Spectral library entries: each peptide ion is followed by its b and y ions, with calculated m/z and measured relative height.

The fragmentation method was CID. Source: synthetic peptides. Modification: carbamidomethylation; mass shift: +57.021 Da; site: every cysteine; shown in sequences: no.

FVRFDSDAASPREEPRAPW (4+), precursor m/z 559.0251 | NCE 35
[
'247.144','2' = b_2
'313.674','1' = y_5^2+
'333.174','4' = b_5^2+
'376.690','5' = b_6^2+
'379.865','2' = y_9^3+
'403.245','6' = b_3
'408.876','4' = y_10^3+
'432.555','3' = y_11^3+
'434.203','23' = b_7^2+
'450.558','10' = b_12^3+
'456.234','8' = y_12^3+
'469.722','15' = b_8^2+
'494.576','4' = y_13^3+
'505.241','13' = b_9^2+
'520.767','1' = y_8^2+
'523.587','4' = y_14^3+
'536.586','3' = b_14^3+
'548.757','3' = b_10^2+
'550.314','17' = b_4
'569.294','24' = y_9^2+
'610.952','2' = y_16^3+
'612.810','50' = y_10^2+
'620.971','5' = b_16^3+
'626.341','6' = y_5
'644.650','4' = b_17^3+
'648.328','100' = y_11^2+
'662.985','29' = y_17^3+
'665.341','6' = b_5
'675.333','5' = b_12^2+
'677.001','7' = b_18^3+
'683.847','28' = y_12^2+
'696.008','8' = y_18^3+
'741.360','17' = y_13^2+
'752.373','6' = b_6
'784.876','5' = y_14^2+
'804.376','1' = b_14^2+
'867.400','9' = b_7
'938.437','4' = b_8
]

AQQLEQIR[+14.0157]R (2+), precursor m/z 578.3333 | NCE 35
[
'175.119','15' = y_1
'200.103','13' = b_2
'293.693','10' = y_4^2+
'328.162','23' = b_3
'345.236','2' = y_2
'358.214','2' = y_5^2+
'414.756','7' = y_6^2+
'441.246','14' = b_4
'458.320','3' = y_3
'478.785','12' = y_7^2+
'491.277','2' = b_8^2+
'542.815','7' = y_8^2+
'570.288','100' = b_5
'586.378','12' = y_4
'698.347','24' = b_6
'715.421','5' = y_5
'811.431','25' = b_7
'828.505','3' = y_6
'956.564','3' = y_7
'981.548','43' = b_8
]

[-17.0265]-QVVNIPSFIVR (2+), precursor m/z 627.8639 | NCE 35
[
'274.187','3' = y_2
'310.176','1' = b_3
'387.271','3' = y_3
'424.219','7' = b_4
'473.279','2' = y_8^2+
'522.814','3' = y_9^2+
'534.340','1' = y_4
'537.303','78' = b_5
'572.348','2' = y_10^2+
'621.372','1' = y_5
'718.425','100' = y_6
'831.509','4' = y_7
'868.456','1' = b_8
'945.552','2' = y_8
'981.540','3' = b_9
'1080.609','3' = b_10
]

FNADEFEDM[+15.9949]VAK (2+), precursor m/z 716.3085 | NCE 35
[
'218.150','4' = y_2
'262.119','33' = b_2
'317.218','5' = y_3
'333.156','14' = b_3
'448.183','15' = b_4
'464.254','10' = y_4
'550.234','2' = y_9^2+
'577.225','23' = b_5
'579.281','34' = y_5
'585.753','6' = y_10^2+
'642.774','9' = y_11^2+
'708.323','61' = y_6
'724.294','4' = b_6
'853.336','8' = b_7
'855.392','100' = y_7
'968.363','9' = b_8
'984.434','54' = y_8
'1099.461','68' = y_9
'1115.399','5' = b_9
'1170.498','88' = y_10
'1214.467','10' = b_10
'1284.541','3' = y_11
'1285.504','15' = b_11
]

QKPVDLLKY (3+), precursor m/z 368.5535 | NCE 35
[
'129.084','17' = b_2^2+
'182.081','17' = y_1
'268.676','50' = y_4^2+
'284.658','33' = b_5^2+
'310.176','42' = y_2
'326.189','17' = y_5^2+
'341.200','25' = b_6^2+
'423.260','100' = y_3
'424.250','33' = y_7^2+
'453.282','8' = b_4
'461.790','25' = b_8^2+
'488.297','8' = y_8^2+
'536.344','58' = y_4
'651.371','17' = y_5
]

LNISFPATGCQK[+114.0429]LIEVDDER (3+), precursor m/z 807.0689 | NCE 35
[
'304.162','2' = y_2
'341.218','2' = b_3
'428.250','2' = b_4
'534.215','2' = y_4
'575.319','5' = b_5
'633.284','3' = y_5
'716.356','1' = b_12^2+
'759.865','1' = y_11^2+
'762.326','7' = y_6
'772.898','2' = b_13^2+
'788.375','3' = y_12^2+
'838.899','3' = y_13^2+
'874.418','1' = y_14^2+
'875.411','6' = y_7
'893.961','1' = b_15^2+
'922.944','100' = y_15^2+
'988.495','3' = y_8
'996.478','9' = y_16^2+
'1058.523','3' = b_18^2+
'1096.536','8' = y_18^2+
]

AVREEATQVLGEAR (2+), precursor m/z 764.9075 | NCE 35
[
'246.156','47' = y_2
'327.214','14' = b_3
'375.199','3' = y_3
'379.196','2' = b_7^2+
'386.719','1' = y_7^2+
'432.220','14' = y_4
'443.225','2' = b_8^2+
'456.257','11' = b_4
'472.762','2' = y_9^2+
'492.759','4' = b_9^2+
'537.283','3' = y_10^2+
'545.304','22' = y_5
'549.301','3' = b_10^2+
'577.812','2' = b_11^2+
'585.299','42' = b_5
'601.804','4' = y_11^2+
'642.333','4' = b_12^2+
'644.373','19' = y_6
'656.336','8' = b_6
'677.852','3' = b_13^2+
'679.855','9' = y_12^2+
'729.389','14' = y_13^2+
'757.384','9' = b_7
'772.431','9' = y_7
'873.479','28' = y_8
'885.442','20' = b_8
'944.516','79' = y_9
'984.511','30' = b_9
'1073.559','29' = y_10
'1097.595','35' = b_10
'1154.616','12' = b_11
'1202.601','44' = y_11
'1283.659','100' = b_12
'1354.696','25' = b_13
]

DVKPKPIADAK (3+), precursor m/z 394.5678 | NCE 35
[
'147.113','3' = y_1
'215.103','4' = b_2
'218.150','43' = y_2
'307.679','11' = y_6^2+
'333.177','2' = y_3
'343.198','1' = b_3
'371.727','1' = y_7^2+
'404.214','3' = y_4
'420.253','8' = y_8^2+
'425.263','6' = b_8^2+
'482.777','100' = b_9^2+
'484.300','16' = y_9^2+
'517.298','3' = y_5
'518.295','2' = b_10^2+
'533.835','2' = y_10^2+
'568.345','4' = b_5
'614.351','5' = y_6
]

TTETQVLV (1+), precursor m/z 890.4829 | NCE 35
[
'332.145','3' = b_3
'433.193','3' = b_4
'458.297','6' = y_4
'559.345','7' = y_5
'561.251','15' = b_5
'660.320','89' = b_6
'688.388','2' = y_6
'773.404','100' = b_7
]

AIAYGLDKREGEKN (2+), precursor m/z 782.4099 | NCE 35
[
'447.220','2' = y_4
'573.299','2' = y_10^2+
'576.262','2' = y_5
'589.334','6' = b_6
'652.336','6' = b_12^2+
'654.831','6' = y_11^2+
'690.349','12' = y_12^2+
'704.361','10' = b_7
'716.383','100' = b_13^2+
'732.363','6' = y_6
'746.891','3' = y_13^2+
'832.456','1' = b_8
'860.458','26' = y_7
'975.485','3' = y_8
'988.557','4' = b_9
'1088.569','2' = y_9
'1117.600','3' = b_10
'1145.591','7' = y_10
'1174.621','1' = b_11
'1303.664','2' = b_12
'1379.691','2' = y_12
]

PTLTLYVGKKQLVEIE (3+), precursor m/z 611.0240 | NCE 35
[
'199.108','8' = b_2
'261.145','18' = y_2
'312.192','5' = b_3
'390.187','4' = y_3
'413.239','7' = b_4
'487.289','1' = b_9^2+
'489.255','5' = y_4
'493.798','2' = y_8^2+
'522.308','5' = y_9^2+
'526.324','16' = b_5
'551.337','3' = b_10^2+
'571.843','14' = y_10^2+
'602.340','3' = y_5
'615.366','3' = b_11^2+
'653.374','13' = y_11^2+
'671.908','28' = b_12^2+
'689.387','46' = b_6
'709.916','10' = y_12^2+
'721.443','28' = b_13^2+
'730.398','5' = y_6
'760.440','59' = y_13^2+
'785.964','51' = b_14^2+
'788.455','16' = b_7
'816.982','100' = y_14^2+
'842.506','38' = b_15^2+
'845.477','3' = b_8
'858.493','18' = y_7
'867.506','57' = y_15^2+
'973.572','2' = b_9
'1043.609','5' = y_9
'1142.678','2' = y_10
]

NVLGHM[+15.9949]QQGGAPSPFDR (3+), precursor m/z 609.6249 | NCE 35
[
'214.119','6' = b_2
'267.637','2' = y_4^2+
'327.203','4' = b_3
'359.680','40' = y_6^2+
'395.198','3' = y_7^2+
'452.220','1' = y_9^2+
'462.721','6' = b_8^2+
'491.232','5' = b_9^2+
'516.249','2' = y_10^2+
'519.743','5' = b_10^2+
'534.267','13' = y_4
'555.261','100' = b_11^2+
'621.299','4' = y_5
'647.304','3' = b_13^2+
'718.352','84' = y_6
'750.836','18' = y_14^2+
'789.389','3' = y_7
'796.377','2' = b_7
'807.378','68' = y_15^2+
'846.410','5' = y_8
'903.432','9' = y_9
'924.436','1' = b_8
'981.457','1' = b_9
'1109.516','18' = b_11
]

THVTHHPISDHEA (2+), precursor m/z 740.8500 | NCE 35
[
'239.114','6' = b_2
'338.182','15' = b_3
'356.156','10' = y_3
'439.230','8' = b_4
'471.183','5' = y_4
'505.762','2' = b_9^2+
'558.215','16' = y_5
'563.275','2' = b_10^2+
'621.797','10' = y_11^2+
'631.805','28' = b_11^2+
'671.299','3' = y_6
'690.326','16' = y_12^2+
'696.326','100' = b_12^2+
'713.348','53' = b_6
'768.352','34' = y_7
'810.401','3' = b_7
'905.411','27' = y_8
'923.485','21' = b_8
'1042.470','11' = y_9
'1125.544','23' = b_10
'1143.518','30' = y_10
'1242.586','13' = y_11
'1262.603','2' = b_11
]